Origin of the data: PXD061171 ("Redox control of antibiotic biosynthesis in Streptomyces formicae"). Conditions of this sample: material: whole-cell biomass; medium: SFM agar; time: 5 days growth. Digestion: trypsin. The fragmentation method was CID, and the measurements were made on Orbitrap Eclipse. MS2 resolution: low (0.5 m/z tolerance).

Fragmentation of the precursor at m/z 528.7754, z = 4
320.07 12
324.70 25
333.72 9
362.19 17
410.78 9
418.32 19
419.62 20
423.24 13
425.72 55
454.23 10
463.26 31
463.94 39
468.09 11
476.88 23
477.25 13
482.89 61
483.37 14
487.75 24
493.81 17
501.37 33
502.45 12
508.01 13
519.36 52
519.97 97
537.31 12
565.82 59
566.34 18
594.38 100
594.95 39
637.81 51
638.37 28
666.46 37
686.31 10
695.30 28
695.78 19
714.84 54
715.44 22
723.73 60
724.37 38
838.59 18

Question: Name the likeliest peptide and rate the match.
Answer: (tmtpro)-LTFGDSGGVEIHHGPER 99%

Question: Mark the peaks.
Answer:
y7++	423.24
y8++	487.75
y9++	537.31
y11++	594.38
y12++	637.81
y12+++	425.72
y13++	695.30
y14++	723.73
b1	418.32
b2	519.36
b3	666.46
b5	838.59
b2-H2O	501.37
y10++ or y16+++	565.82
b2-H2O 13C	502.45

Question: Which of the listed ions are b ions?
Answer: b1, b2, b3 and b5.